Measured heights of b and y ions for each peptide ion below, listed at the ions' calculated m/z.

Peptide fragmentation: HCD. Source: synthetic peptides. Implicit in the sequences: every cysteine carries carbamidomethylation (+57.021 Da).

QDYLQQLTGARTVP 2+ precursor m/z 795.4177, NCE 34
244.093; 0.54 <b2>
407.156; 0.86 <b3>
472.288; 0.19 <y4>
520.240; 0.17 <b4>
543.325; 0.13 <y5>
600.346; 0.57 <y6>
648.299; 0.09 <b5>
701.394; 1.00 <y7>
776.357; 0.03 <b6>
814.478; 0.78 <y8>
942.537; 0.91 <y9>
990.489; 0.03 <b8>
1070.595; 0.81 <y10>
1183.679; 0.35 <y11>
1346.743; 0.16 <y12>
1461.770; 0.04 <y13>

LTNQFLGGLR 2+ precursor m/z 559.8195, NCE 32
175.119; 0.13 <y1>
215.139; 0.33 <b2>
258.169; 0.01 <y5 2+>
288.203; 0.03 <y2>
329.182; 0.06 <b3>
345.224; 0.12 <y3>
395.732; 0.03 <y7 2+>
402.246; 1.00 <y4>
452.754; 0.05 <y8 2+>
457.241; 0.08 <b4>
503.277; 0.04 <y9 2+>
515.330; 0.92 <y5>
604.309; 0.05 <b5>
662.398; 0.99 <y6>
790.457; 0.39 <y7>
904.500; 0.70 <y8>
1005.548; 0.21 <y9>

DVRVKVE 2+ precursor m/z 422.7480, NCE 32
148.060; 0.60 <y1>
215.103; 0.06 <b2>
247.129; 0.21 <y2>
299.687; 0.04 <b5 2+>
315.700; 0.02 <y5 2+>
349.221; 0.39 <b6 2+>
365.235; 0.52 <y6 2+>
371.204; 0.22 <b3>
375.224; 0.04 <y3>
470.272; 0.17 <b4>
474.292; 0.04 <y4>
598.367; 1.00 <b5>
630.393; 0.11 <y5>
697.436; 0.15 <b6>

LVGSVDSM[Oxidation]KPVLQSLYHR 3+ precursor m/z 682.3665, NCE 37
175.119; 0.21 <y1>
213.160; 0.22 <b2>
270.181; 0.07 <b3>
312.178; 0.07 <y2>
475.241; 0.08 <y3>
556.814; 0.03 <y9 2+>
588.325; 0.05 <y4>
620.862; 0.08 <y10 2+>
675.357; 0.16 <y5>
737.895; 0.06 <y12 2+>
795.409; 0.05 <y13 2+>
803.416; 0.18 <y6>
916.500; 0.15 <y7>
916.970; 0.08 <y16 2+>
1015.568; 0.07 <y8>
1112.621; 1.00 <y9>
1240.716; 0.13 <y10>

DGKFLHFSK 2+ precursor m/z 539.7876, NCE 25
147.113; 0.11 <y1>
173.056; 0.01 <b2>
234.145; 0.22 <y2>
301.151; 0.11 <b3>
349.685; 0.03 <b6 2+>
381.213; 0.21 <y3>
423.219; 0.04 <b7 2+>
448.219; 0.16 <b4>
453.763; 0.22 <y7 2+>
466.735; 0.09 <b8 2+>
482.274; 1.00 <y8 2+>
518.272; 0.25 <y4>
561.303; 0.13 <b5>
631.356; 0.22 <y5>
698.362; 0.16 <b6>
778.425; 0.49 <y6>
845.430; 0.14 <b7>
906.520; 0.02 <y7>
932.462; 0.09 <b8>

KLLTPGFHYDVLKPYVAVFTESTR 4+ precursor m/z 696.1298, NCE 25
492.241; 0.20 <y4>
593.289; 0.60 <y5>
624.685; 0.40 <b16 3+>
635.327; 0.20 <y11 2+>
648.365; 0.40 <b17 3+>
681.387; 0.60 <b18 3+>
692.885; 0.40 <b12 2+>
740.357; 1.00 <y6>
776.067; 0.20 <y20 3+>
839.426; 0.40 <y7>
847.444; 0.20 <y22 3+>
885.139; 0.40 <y23 3+>
910.463; 0.40 <y8>
944.496; 0.20 <y16 2+>

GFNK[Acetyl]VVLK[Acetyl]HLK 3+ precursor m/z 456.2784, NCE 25
147.113; 0.04 <y1>
205.097; 0.13 <b2>
260.197; 0.01 <y2>
340.726; 0.05 <y5 2+>
390.261; 0.04 <y6 2+>
397.256; 0.05 <y3>
439.795; 0.07 <y7 2+>
489.246; 0.05 <b4>
524.847; 0.15 <y8 2+>
567.361; 0.09 <y4>
581.869; 1.00 <y9 2+>
588.314; 0.05 <b5>
680.445; 0.18 <y5>
687.382; 0.01 <b6>
779.514; 0.17 <y6>
878.582; 0.15 <y7>

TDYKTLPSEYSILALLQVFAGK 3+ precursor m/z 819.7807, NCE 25
147.113; 0.25 <y1>
204.134; 0.25 <y2>
217.082; 0.15 <b2>
275.171; 0.30 <y3>
422.240; 0.45 <y4>
521.308; 0.25 <y5>
599.785; 0.10 <b10 2+>
643.301; 0.20 <b11 2+>
649.367; 0.60 <y6>
699.843; 0.25 <b12 2+>
722.372; 0.45 <b6>
756.385; 0.30 <b13 2+>
762.451; 1.00 <y7>
791.904; 0.60 <b14 2+>
848.446; 0.30 <b15 2+>
875.535; 0.80 <y8>
946.572; 0.95 <y9>
1035.499; 0.30 <b9>
1059.656; 0.60 <y10>
1172.740; 0.15 <y11>
1285.595; 0.15 <b11>
1398.679; 0.10 <b12>

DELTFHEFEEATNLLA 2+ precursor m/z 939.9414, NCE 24
203.139; 0.07 <y2>
245.077; 0.02 <b2>
316.223; 0.02 <y3>
358.161; 0.02 <b3>
430.266; 0.01 <y4>
531.314; 0.02 <y5>
639.270; 0.07 <b10 2+>
674.788; 0.14 <b11 2+>
725.312; 0.13 <b12 2+>
743.336; 0.01 <b6>
782.334; 0.28 <b13 2+>
838.876; 1.00 <b14 2+>
872.378; 0.02 <b7>
895.418; 0.10 <b15 2+>
1019.447; 0.03 <b8>
1148.490; 0.04 <b9>
1277.532; 0.05 <b10>
1348.569; 0.05 <b11>
1449.617; 0.01 <b12>

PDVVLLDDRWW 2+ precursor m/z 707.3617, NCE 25
205.097; 0.10 <y1>
213.087; 0.49 <b2>
312.155; 1.00 <b3>
391.176; 0.07 <y2>
411.224; 0.58 <b4>
512.277; 0.04 <b9 2+>
524.308; 0.42 <b5>
547.278; 0.07 <y3>
605.317; 0.14 <b10 2+>
637.392; 0.18 <b6>
662.305; 0.25 <y4>
752.419; 0.07 <b7>
777.331; 0.58 <y5>
890.416; 0.78 <y6>
1003.500; 0.85 <y7>
1023.547; 0.11 <b9>
1102.568; 0.39 <y8>
1201.636; 0.18 <y9>
1209.626; 0.05 <b10>
1316.663; 0.09 <y10>

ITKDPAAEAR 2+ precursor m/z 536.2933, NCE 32
175.119; 0.03 <y1>
215.139; 0.06 <b2>
246.156; 0.09 <y2>
307.666; 0.06 <y6 2+>
343.234; 0.01 <b3>
375.199; 0.01 <y3>
429.227; 0.16 <y8 2+>
446.236; 0.03 <y4>
458.261; 0.15 <b4>
479.751; 0.14 <y9 2+>
517.273; 0.03 <y5>
614.326; 1.00 <y6>
729.353; 0.36 <y7>
857.448; 0.16 <y8>
958.495; 0.06 <y9>

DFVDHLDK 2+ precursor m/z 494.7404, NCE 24
147.113; 0.13 <y1>
262.140; 0.12 <y2>
263.103; 0.62 <b2>
362.171; 0.07 <b3>
363.693; 0.21 <y6 2+>
375.224; 0.06 <y3>
437.227; 0.37 <y7 2+>
477.198; 0.01 <b4>
512.283; 0.18 <y4>
614.257; 0.05 <b5>
627.310; 0.62 <y5>
726.378; 1.00 <y6>
842.368; 0.17 <b7>
873.446; 0.01 <y7>

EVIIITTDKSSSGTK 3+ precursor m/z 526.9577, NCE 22
229.118; 0.08 <b2>
342.202; 0.02 <b3>
455.727; 0.05 <y9 2+>
506.251; 0.50 <y10 2+>
562.793; 1.00 <y11 2+>
566.278; 0.01 <y6>
619.335; 0.71 <y12 2+>
675.877; 0.47 <y13 2+>
725.412; 0.01 <y14 2+>
1011.495; 0.01 <y10>

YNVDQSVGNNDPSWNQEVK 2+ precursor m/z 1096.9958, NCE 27
147.113; 0.06 <y1>
246.181; 0.15 <y2>
278.114; 0.35 <b2>
375.224; 0.14 <y3>
377.182; 0.12 <b3>
492.209; 0.13 <b4>
503.282; 0.05 <y4>
617.325; 0.43 <y5>
620.267; 0.14 <b5>
707.299; 0.14 <b6>
803.405; 0.16 <y6>
806.368; 0.17 <b7>
890.437; 0.06 <y7>
987.489; 1.00 <y8>
1102.516; 0.18 <y9>
1206.502; 0.18 <b11>
1216.559; 0.16 <y10>
1330.602; 0.17 <y11>
1387.624; 0.82 <y12>
1486.692; 0.20 <y13>
1573.724; 0.25 <y14>
1701.783; 0.05 <y15>